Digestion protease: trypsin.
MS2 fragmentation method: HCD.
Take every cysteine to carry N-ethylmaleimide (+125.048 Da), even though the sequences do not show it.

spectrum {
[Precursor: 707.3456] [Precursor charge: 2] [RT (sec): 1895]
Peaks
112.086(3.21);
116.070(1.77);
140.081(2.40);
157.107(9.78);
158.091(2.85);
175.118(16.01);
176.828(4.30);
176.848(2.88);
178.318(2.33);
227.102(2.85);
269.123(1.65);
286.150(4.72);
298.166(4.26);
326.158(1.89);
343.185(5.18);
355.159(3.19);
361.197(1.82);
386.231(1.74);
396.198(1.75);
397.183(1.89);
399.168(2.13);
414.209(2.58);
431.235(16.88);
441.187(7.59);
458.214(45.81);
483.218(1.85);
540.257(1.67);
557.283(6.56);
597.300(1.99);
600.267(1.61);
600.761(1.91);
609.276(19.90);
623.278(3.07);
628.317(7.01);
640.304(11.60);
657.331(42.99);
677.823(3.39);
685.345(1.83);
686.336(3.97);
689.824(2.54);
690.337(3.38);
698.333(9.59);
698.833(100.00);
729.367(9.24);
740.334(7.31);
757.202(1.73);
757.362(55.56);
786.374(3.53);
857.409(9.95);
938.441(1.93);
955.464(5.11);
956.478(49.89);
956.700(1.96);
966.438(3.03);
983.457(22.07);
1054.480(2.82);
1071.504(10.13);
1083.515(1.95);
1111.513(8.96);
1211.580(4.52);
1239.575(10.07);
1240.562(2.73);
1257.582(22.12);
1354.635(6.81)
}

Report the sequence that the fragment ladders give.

The neutral mass is 1412.677 Da for the 2+ precursor at m/z 707.3456.

y ladder (C-terminus first), start = water + proton (19.018):
y1 175.118: +156.100 = R
y3 431.235: +256.117 = a gap consistent with Q + Q
y5 657.331: +226.096 = a gap (could be E + P, in either order)
y6 786.374: +129.043 = E
y7 857.409: +71.035 = A
y8 956.478: +99.069 = V
y9 1071.504: +115.026 = D
y10 1257.582: +186.078 = W
MH+ - last y ion: 156.10 = R

b ladder, starting at 1.007 for a proton, read from the N-terminus:
b2 343.185: +342.178 = a gap (could be R + W, in either order)
b3 458.214: +115.029 = D
b4 557.283: +99.069 = V
b5 628.317: +71.034 = A
b6 757.362: +129.045 = E
b8 983.457: +226.095 = a gap (could be E + P, in either order)
b9 1111.513: +128.056 = Q
b10 1239.575: +128.062 = Q
Step from the final b ion to the whole peptide (MH+ - H2O): 156.10 = R

Partial sequence: RWDVAE<gap 226.095>QQR.

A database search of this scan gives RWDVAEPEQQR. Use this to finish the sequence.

226.095 = PE (calculated 226.095)
The peptide's calculated mass is 1412.680 Da.

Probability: 99%
Peak identities: 112.09 [immonium R-NH3], 157.11 [y1-H2O], 158.09 [y1-NH3], 175.12 [y1], 227.10 [int EP], 286.15 [y2-NH3], 326.16 [b2-NH3], 343.19 [b2], 355.16 [int PEQ], 414.21 [y3-NH3], 431.24 [y3], 441.19 [b3-NH3], 458.21 [b3], 483.22 [int PEQQ], 540.26 [b4-NH3], 557.28 [b4], 628.32 [b5], 640.30 [y5-NH3], 657.33 [y5], 698.83 [prec-NH3++], 729.37 [a6], 740.33 [b6-NH3], 757.36 [b6], 786.37 [y6], 857.41 [y7], 955.46 [a8], 956.48 [y8], 966.44 [b8-NH3], 983.46 [b8], 1054.48 [y9-NH3], 1071.50 [y9], 1083.52 [a9], 1111.51 [b9], 1211.58 [a10], 1239.58 [b10], 1240.56 [y10-NH3], 1257.58 [y10]